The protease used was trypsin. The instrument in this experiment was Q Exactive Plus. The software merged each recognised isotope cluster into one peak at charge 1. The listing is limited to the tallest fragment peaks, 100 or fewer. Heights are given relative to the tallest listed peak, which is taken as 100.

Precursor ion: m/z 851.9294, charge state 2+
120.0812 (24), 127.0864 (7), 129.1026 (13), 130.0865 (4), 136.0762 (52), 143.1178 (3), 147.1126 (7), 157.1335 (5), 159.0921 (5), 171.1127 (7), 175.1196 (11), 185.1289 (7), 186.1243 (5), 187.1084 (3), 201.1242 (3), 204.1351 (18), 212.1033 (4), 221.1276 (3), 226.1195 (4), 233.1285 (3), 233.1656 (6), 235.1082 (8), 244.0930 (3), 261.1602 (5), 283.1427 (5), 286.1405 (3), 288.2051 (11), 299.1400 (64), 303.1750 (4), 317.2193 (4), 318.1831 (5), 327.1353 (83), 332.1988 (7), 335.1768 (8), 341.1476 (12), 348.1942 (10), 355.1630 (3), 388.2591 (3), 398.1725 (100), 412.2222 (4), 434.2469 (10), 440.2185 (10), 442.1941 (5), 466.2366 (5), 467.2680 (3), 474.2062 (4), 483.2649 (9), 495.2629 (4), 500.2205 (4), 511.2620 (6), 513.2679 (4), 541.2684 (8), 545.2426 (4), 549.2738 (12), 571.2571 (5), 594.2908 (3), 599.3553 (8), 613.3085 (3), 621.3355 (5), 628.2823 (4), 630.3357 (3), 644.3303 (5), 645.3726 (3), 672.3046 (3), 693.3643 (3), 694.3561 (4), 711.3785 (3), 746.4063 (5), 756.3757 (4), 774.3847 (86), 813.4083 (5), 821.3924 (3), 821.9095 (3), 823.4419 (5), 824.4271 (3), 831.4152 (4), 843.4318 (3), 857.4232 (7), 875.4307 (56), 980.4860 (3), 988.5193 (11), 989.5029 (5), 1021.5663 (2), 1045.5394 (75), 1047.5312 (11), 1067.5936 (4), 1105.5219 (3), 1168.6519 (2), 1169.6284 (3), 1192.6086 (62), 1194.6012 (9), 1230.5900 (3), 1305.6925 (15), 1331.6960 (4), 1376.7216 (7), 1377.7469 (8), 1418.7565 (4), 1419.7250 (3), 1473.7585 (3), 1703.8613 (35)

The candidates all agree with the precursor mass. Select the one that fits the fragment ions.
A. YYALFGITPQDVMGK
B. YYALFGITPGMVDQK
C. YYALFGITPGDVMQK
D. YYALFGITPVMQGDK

The answer is A.

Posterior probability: 0.99
Interpreted peaks: 398.1725 = b3 | 774.3847 = y7 | 327.1353 = b2 | 1045.5394 = y10 | 299.1400 = a2 | 1192.6086 = y11 | 875.4307 = y8 | 136.0762 = Y immonium | 120.0812 = F immonium | 204.1351 = y2 | 1305.6925 = y12 | 129.1026 = y1-18 | 549.2738 = y5 | 341.1476 = internal PQD | 988.5193 = y9 | 440.2185 = internal PQDV | 434.2469 = y4 | 348.1942 = internal YAL | 483.2649 = a4 | 335.1768 = y3 | 235.1082 = internal YA | 171.1127 = internal GI | 332.1988 = internal ALF | 1376.7216 = y13 | 147.1126 = y1 | 185.1289 = internal AL | 857.4232 = y8-18 | 511.2620 = b4 | 233.1656 = internal LF-28 | 157.1335 = internal AL-28 | 186.1243 = y2-18 | 318.1831 = internal LFG | 261.1602 = internal LF | 571.2571 = internal PQDVM | 442.1941 = internal TPQD | 474.2062 = internal QDVM | 130.0865 = y1-17 | 495.2629 = internal YALF | 226.1195 = internal PQ | 628.2823 = internal PQDVMG | 756.3757 = y7-18 | 143.1178 = internal GI-28 | 187.1084 = y2-17 | 244.0930 = internal QD